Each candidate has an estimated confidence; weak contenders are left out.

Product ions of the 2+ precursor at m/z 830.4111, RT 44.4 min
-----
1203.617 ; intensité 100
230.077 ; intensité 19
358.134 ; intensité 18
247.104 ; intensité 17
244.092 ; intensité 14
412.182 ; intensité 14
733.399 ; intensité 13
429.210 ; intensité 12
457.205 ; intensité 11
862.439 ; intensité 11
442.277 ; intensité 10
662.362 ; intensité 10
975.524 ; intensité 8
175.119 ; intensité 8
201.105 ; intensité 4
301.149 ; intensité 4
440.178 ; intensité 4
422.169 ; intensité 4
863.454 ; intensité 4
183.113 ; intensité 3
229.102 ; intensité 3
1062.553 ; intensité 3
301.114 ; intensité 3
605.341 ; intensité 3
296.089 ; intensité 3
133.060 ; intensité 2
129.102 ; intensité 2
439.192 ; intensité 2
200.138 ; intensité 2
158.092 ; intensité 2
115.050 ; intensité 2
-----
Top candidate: GGDQVPMLEAGYPAVR (almost certain)
Formula: C72H114N20O23S
Calculated monoisotopic mass: 1658.8086 Da
Error: -0.6 ppm
Matched intensity: 82%
Bond coverage: 11 of 15
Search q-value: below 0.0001
Neutral mass: 1658.808 Da
Fragment matches: y1 = 175.119, y4 = 442.277, y5 = 605.341, y6 = 662.362, y7 = 733.399, y8 = 862.439, y9 = 975.524, y11 = 1203.617, b2 = 115.050, b3 = 230.077, b4 = 358.134, b5 = 457.205, y1-NH3 = 158.092, b5-H2O = 439.192, b5-NH3 = 440.178, a5 = 429.210, internal-PM-CO = 201.105, internal-PM = 229.102, internal-DQ = 244.092, internal-GDQ = 301.114

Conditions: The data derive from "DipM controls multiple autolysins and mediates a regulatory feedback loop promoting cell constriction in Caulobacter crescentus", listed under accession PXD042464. Sample organism: Caulobacter vibrioides. Sample conditions: strain: NA1000 derivative; material: cells; extract: anti-FLAG co-immunoprecipitation after formaldehyde crosslinking. Digestion protease: trypsin. Instrument used: Q Exactive Plus. Fragmentation used: HCD.